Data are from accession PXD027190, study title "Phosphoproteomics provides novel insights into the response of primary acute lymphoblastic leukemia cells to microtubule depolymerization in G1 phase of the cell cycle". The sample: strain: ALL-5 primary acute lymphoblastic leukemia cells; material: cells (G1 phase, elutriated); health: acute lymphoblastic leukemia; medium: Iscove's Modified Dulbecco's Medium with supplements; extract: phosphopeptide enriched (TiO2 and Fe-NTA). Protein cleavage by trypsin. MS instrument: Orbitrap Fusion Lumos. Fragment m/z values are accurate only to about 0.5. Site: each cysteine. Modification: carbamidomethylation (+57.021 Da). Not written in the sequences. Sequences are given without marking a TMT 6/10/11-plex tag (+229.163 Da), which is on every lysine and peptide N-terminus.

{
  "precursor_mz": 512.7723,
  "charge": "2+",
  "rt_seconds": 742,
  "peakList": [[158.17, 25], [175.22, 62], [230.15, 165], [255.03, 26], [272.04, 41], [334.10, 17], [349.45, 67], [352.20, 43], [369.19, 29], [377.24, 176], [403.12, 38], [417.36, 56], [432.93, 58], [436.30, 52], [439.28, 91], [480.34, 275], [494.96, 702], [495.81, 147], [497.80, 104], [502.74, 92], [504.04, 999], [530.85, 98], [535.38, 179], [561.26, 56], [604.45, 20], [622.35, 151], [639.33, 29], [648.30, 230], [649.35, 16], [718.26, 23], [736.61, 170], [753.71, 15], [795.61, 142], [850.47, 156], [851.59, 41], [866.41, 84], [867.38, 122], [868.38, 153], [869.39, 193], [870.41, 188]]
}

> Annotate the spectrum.
504.04	precursor-H2O++
648.30	y6
535.38	b3
377.24	b1
850.47	b6
622.35	b4
175.22	y1
561.26	y5
436.30	a2
851.59	b6 M+1
403.12	y3
158.17	y1-NH3
718.26	b5-H2O
604.45	b4-H2O
649.35	y6 M+1

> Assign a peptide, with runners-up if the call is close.
FSASNNR [99%]

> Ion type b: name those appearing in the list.
b1, b3, b4 and b6.

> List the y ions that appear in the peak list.
y1, y3, y5 and y6.

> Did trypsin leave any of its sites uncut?
No missed sites.

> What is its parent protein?
Isoform 4 of Serine/threonine-protein phosphatase 2A 56 kDa regulatory subunit gamma isoform (PPP2R5C, Q13362-4), residues 71 to 77.